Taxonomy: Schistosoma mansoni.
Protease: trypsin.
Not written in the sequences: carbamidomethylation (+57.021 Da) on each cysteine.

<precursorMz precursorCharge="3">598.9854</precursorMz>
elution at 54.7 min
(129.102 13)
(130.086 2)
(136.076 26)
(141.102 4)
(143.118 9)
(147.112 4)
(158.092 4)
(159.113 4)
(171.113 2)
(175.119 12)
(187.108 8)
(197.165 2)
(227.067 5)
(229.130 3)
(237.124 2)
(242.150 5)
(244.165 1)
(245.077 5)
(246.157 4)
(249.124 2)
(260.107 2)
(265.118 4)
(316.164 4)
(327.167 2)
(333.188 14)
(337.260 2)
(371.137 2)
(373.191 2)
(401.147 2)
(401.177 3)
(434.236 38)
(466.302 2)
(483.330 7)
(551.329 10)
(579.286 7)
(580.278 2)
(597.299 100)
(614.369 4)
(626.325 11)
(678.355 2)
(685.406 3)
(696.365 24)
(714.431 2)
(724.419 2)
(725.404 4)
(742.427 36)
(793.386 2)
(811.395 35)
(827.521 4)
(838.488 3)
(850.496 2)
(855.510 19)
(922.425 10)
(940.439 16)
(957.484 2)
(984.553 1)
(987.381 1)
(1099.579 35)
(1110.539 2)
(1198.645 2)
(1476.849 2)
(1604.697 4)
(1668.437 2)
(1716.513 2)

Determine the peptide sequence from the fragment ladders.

The neutral mass is 1793.934 Da for the 3+ precursor at m/z 598.9854.

y ladder as read from the C-terminus, with water plus a proton (19.018) as the base:
y1 175.119: +156.101 = R
y2 246.157: +71.038 = A
y3 333.188: +87.031 = S
y4 434.236: +101.048 = T
y5 597.299: +163.063 = Y
y6 696.365: +99.066 = V
y7 811.395: +115.030 = D
y8 940.439: +129.044 = E
y10 1110.539: +170.100 = maybe A + V, or G + L/I; order not shown
What is left from the last y ion to MH+: 684.40 = a gap, not read here

Beginning at a proton (1.007), read the b ions from the N-terminus:
b 483.330: +482.323 = a gap, not read here
b 614.369: +131.039 = M
b 685.406: +71.037 = A
b 742.427: +57.021 = G
b 855.510: +113.083 = L/I
b 984.553: +129.043 = E
b 1099.579: +115.026 = D
b 1198.645: +99.066 = V

Putting the steps together: <482.323>MAGLEDVYTSAR. This is not a full sequence. L = Leu or Ile.

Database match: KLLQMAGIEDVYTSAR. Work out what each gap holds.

Gap 482.323 -> KLLQ (482.322)
Calculated mass 1793.935 Da; observed 1793.934 Da.

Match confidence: 99%
Matched peaks: 136.08 is imm(Y) | 143.12 is int(GI-CO) | 158.09 is y1-NH3 | 171.11 is int(GI) | 175.12 is y1 | 227.07 is int(ED-H2O) | 229.13 is y2-NH3 | 237.12 is int(YT-CO) | 242.15 is int(LQ) | 245.08 is int(ED) | 246.16 is y2 | 260.11 is int(QM) | 265.12 is int(YT) | 316.16 is y3-NH3 | 333.19 is y3 | 337.26 is b3-H2O | 373.19 is int(LQM) | 434.24 is y4 | 466.30 is b4-NH3 | 483.33 is b4 | 579.29 is y5-H2O | 580.28 is y5-NH3 | 597.30 is y5 | 614.37 is b5 | 678.36 is y6-H2O | 685.41 is b6 | 696.37 is y6 | 714.43 is a7 | 724.42 is b7-H2O | 725.40 is b7-NH3 | 742.43 is b7 | 793.39 is y7-H2O | 811.40 is y7 | 827.52 is a8 | 838.49 is b8-NH3 | 855.51 is b8 | 922.43 is y8-H2O | 940.44 is y8 | 984.55 is b9 | 1099.58 is b10 | 1110.54 is y10 | 1198.65 is b11